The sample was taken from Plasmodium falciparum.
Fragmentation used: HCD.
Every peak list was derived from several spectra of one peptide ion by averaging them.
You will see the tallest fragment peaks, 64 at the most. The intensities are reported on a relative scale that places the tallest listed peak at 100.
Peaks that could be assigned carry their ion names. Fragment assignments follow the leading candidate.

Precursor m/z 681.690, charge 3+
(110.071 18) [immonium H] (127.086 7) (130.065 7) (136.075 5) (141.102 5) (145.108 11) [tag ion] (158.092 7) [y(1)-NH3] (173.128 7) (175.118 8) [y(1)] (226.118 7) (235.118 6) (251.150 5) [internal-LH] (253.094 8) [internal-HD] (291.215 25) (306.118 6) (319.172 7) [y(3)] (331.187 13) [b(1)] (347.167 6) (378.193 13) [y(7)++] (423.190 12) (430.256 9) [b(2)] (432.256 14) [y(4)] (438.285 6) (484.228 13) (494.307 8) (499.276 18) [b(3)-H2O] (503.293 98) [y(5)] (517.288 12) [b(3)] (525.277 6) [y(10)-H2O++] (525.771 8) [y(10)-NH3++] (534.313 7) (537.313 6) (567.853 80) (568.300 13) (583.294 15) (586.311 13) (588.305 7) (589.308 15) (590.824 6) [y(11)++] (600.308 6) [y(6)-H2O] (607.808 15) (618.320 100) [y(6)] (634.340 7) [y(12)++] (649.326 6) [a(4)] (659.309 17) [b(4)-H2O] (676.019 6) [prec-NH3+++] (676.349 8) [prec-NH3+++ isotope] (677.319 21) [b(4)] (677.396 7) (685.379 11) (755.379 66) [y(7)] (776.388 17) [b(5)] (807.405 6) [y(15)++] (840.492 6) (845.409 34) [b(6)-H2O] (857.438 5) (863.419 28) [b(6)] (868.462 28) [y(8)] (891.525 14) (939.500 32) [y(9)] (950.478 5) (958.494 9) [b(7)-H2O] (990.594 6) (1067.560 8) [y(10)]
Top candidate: (+144.10)-WVSC(+57.02)VSLQALHDALSGR
Estimated probability: 99%
Competing matches: none in contention
Monoisotopic mass: 2042.0489 Da
Cleavages seen: 15 of 16